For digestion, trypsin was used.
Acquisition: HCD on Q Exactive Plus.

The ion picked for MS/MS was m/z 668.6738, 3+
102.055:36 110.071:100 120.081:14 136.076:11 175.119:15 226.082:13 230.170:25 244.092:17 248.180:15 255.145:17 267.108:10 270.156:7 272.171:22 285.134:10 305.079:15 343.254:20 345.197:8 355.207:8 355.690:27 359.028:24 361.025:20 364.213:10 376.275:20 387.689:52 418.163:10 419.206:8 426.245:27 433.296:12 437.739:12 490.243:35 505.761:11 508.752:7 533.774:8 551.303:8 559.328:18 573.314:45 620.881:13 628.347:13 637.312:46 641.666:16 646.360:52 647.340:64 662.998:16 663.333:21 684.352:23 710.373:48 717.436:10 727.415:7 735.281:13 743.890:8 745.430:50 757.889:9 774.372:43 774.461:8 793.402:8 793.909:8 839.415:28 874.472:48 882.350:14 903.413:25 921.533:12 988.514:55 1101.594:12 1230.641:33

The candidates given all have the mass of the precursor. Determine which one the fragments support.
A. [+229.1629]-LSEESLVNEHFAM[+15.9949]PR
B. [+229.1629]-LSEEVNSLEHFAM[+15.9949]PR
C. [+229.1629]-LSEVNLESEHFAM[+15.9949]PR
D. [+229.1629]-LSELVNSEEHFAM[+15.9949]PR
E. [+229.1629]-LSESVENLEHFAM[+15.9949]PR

Selected: E, [+229.1629]-LSESVENLEHFAM[+15.9949]PR. Ion types: b and y; matched: 15 for A, 17 for B, 15 for C, 15 for D and 20 for E.

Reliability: confident, 99%
Fragment assignments:
  102.055 imm E
  110.071 imm H
  120.081 imm F
  175.119 y1
  226.082 int. EN-H2O
  230.170 whole tag
  244.092 int. EN
  255.145 y2-NH3
  267.108 int. EH
  272.171 y2
  285.134 int. HF
  343.254 b1
  355.207 y3-CH4SO
  355.690 y6-CH4SO 2+
  387.689 y6 2+
  419.206 y3
  426.245 y4-CH4SO
  490.243 y4
  508.752 y8 2+
  559.328 b3
  573.314 y5-CH4SO
  628.347 b4-H2O
  637.312 y5
  646.360 b4
  647.340 precursor-CH4SO 3+
  662.998 precursor-NH3 3+
  663.333 precursor-NH3 3+ isotope
  684.352 b10 2+
  710.373 y6-CH4SO
  717.436 a5
  727.415 b5-H2O
  745.430 b5
  757.889 b11 2+
  774.372 y6
  793.402 b12 2+
  793.909 b12 2+ isotope
  839.415 y7-CH4SO
  874.472 b6
  903.413 y7
  988.514 b7
  1101.594 b8
  1230.641 b9